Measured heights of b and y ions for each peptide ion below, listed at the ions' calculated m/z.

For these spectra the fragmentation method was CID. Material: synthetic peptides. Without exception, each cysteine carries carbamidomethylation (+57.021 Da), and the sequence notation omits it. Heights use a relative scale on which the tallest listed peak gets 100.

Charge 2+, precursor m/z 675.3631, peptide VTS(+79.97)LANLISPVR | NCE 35
368.122	2	b3
371.240	21	y3
458.272	100	y4
481.206	4	b4
552.243	3	b5
571.356	35	y5
575.305	1	y10^2
625.829	12	y11^2
666.286	1	b6
684.440	13	y6
779.370	6	b7
798.483	23	y7
869.520	16	y8
892.454	7	b8
979.486	2	b9
982.604	3	y9
1149.603	4	y10
1175.607	1	b11

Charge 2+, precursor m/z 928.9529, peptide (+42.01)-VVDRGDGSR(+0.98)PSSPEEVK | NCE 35
375.224	6	y3
414.696	2	b8^2
436.722	1	y8^2
493.239	4	b9^2
504.266	5	y4
512.283	6	b4
515.264	2	y9^2
587.291	3	y11^2
601.319	17	y5
673.315	2	y13^2
684.331	100	b6
688.351	8	y6
741.353	11	b7
751.366	36	y14^2
775.383	3	y7
808.879	3	y15^2
828.385	13	b8
855.900	15	b16^2
858.413	3	y16^2
872.436	88	y8
985.470	32	b9
1029.521	4	y9
1082.522	3	b10
1116.553	2	y10
1169.555	4	b11
1173.575	48	y11
1256.587	22	b12
1345.623	1	y13
1482.682	7	b14
1611.724	13	b15
1710.793	6	b16

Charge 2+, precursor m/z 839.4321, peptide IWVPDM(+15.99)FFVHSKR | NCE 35
300.171	19	b2
303.214	1	y2
390.246	5	y3
399.239	5	b3
527.305	9	y4
534.276	9	y8^2
591.790	2	y9^2
611.319	2	b5
626.373	6	y5
640.316	100	y10^2
688.329	1	b11^2
689.850	52	y11^2
752.376	2	b12^2
758.354	2	b6
773.442	5	y6
782.890	5	y12^2
920.510	5	y7
1052.491	3	b8
1067.546	11	y8
1151.559	2	b9
1182.572	2	y9
1279.625	58	y10
1288.618	3	b10
1378.694	6	y11
1503.745	3	b12

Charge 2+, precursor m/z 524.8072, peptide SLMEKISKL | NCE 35
201.123	30	b2
260.197	8	y2
294.708	1	y5^2
332.164	6	b3
347.229	13	y3
359.229	23	y6^2
424.749	98	y7^2
459.260	27	b8^2
460.313	16	y4
461.206	13	b4
481.291	12	y8^2
588.408	29	y5
589.301	17	b5
702.385	19	b6
717.451	100	y6
789.417	21	b7
848.491	82	y7
917.512	8	b8

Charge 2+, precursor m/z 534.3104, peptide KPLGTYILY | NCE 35
182.081	35	y1
226.155	2	b2
295.165	26	y2
339.239	2	b3
387.231	5	b7^2
408.249	2	y3
443.773	23	b8^2
497.308	5	b5
571.313	2	y4
660.372	5	b6
773.456	52	b7
842.466	2	y7
886.540	100	b8

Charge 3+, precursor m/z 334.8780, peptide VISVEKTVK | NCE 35
213.160	10	b2
395.737	100	y7^2
452.279	42	y8^2
604.366	2	y5

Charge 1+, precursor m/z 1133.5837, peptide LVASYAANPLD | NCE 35
344.182	2	y3
458.225	11	y4
529.262	1	y5
534.292	2	b5
600.299	7	y6
605.329	9	b6
676.366	19	b7
763.362	15	y7
790.409	100	b8
850.394	15	y8
887.462	11	b9
921.431	19	y9
1000.546	52	b10

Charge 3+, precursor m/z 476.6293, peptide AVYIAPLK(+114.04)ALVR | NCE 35
171.113	9	b2
175.119	1	y1
274.187	3	y2
334.176	4	b3
350.727	4	y5^2
387.271	4	y3
447.260	3	b4
455.795	14	y7^2
458.309	12	y4
491.314	11	y8^2
518.297	3	b5
521.308	2	b9^2
547.856	20	y9^2
577.850	1	b10^2
629.388	100	y10^2
678.922	1	y11^2
910.583	2	y7

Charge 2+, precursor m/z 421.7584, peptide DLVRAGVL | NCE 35
132.102	14	y1
229.118	44	b2
231.170	5	y2
288.192	2	y3
306.677	1	b6^2
307.703	2	y6^2
328.187	17	b3
356.211	17	b7^2
359.229	11	y4
364.245	2	y7^2
484.288	15	b4
515.330	41	y5
555.325	5	b5
612.346	12	b6
614.398	100	y6
711.415	75	b7

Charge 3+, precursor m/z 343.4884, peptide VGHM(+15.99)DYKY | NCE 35
182.081	3	y1
278.613	3	b5^2
294.156	2	b3
310.176	2	y2
368.155	4	y5^2
424.192	3	b7^2
436.684	2	y6^2
465.195	100	y7^2
473.239	5	y3

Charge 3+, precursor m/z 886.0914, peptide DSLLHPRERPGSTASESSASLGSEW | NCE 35
316.150	8	b3
334.140	2	y2
421.172	2	y3
474.749	1	b8^2
478.193	2	y4
552.799	2	b9^2
566.293	4	b5
591.277	4	y5
629.836	1	b11^2
678.309	6	y6
723.876	1	b13^2
749.346	3	y7
759.395	2	b14^2
802.911	8	b15^2
819.447	3	b7
836.378	4	y8
854.892	5	y17^2
867.432	21	b16^2
910.948	2	b17^2
923.411	1	y9
954.464	5	b18^2
989.982	36	b19^2
997.464	2	y19^2
1033.499	27	b20^2
1045.990	30	y20^2
1052.453	2	y10
1090.041	36	b21^2
1104.591	1	b9
1114.520	18	y21^2
1118.551	36	b22^2
1139.485	2	y11
1162.067	25	b23^2
1171.062	7	y22^2
1201.644	1	b10
1226.589	100	b24^2
1227.604	15	y23^2